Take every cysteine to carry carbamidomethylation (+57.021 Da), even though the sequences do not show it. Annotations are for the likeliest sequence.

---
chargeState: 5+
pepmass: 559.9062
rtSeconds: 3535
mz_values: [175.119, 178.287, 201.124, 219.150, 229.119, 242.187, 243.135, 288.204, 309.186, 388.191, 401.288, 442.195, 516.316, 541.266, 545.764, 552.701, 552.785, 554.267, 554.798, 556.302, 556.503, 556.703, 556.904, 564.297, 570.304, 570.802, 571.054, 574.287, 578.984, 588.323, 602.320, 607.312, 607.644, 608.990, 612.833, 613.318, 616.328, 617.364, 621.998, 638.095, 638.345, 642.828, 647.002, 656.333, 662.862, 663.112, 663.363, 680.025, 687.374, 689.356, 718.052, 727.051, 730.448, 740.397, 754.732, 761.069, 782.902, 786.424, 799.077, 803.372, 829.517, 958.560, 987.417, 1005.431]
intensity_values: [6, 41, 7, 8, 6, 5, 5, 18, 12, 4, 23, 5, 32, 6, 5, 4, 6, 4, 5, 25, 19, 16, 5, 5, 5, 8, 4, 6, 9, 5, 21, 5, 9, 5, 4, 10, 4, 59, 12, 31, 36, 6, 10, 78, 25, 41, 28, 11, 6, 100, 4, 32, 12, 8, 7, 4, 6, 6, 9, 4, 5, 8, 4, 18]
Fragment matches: {"175.119": "y_1", "288.204": "y_2", "401.288": "y_3", "516.316": "y_4", "617.364": "y_5", "309.186": "y_5^2", "730.448": "y_6", "829.517": "y_7", "958.560": "y_8", "612.833": "y_10^2", "663.363": "y_11^2", "740.397": "y_13^2", "552.785": "b_9^2", "602.320": "b_10^2", "687.374": "b_12^2", "786.424": "b_14^2", "570.304": "b_15^3", "613.318": "b_16^3", "656.333": "b_17^3", "689.356": "b_18^3", "727.051": "b_19^3", "799.077": "b_21^3", "219.150": "a_2", "556.302": "precursor-H2O^5", "556.503": "precursor-NH3^5", "201.124": "internal EV-CO", "229.119": "internal EV", "556.703": "precursor-NH3^5 iso1", "556.904": "precursor-NH3^5 iso2"}
Possible identities:
- FVDRGERPFVLGPTHEEVITDLIR, probability 99%
Modifications: none; Calculated mass: 2794.4766 Da; Mass error: +6.4 ppm; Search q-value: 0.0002; Source protein: Proline--tRNA ligase (proS, Q8X8W2)

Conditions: The analysed material came from Escherichia coli. The protease used was trypsin. Mass spectrometer Orbitrap Fusion Lumos, fragmentation HCD.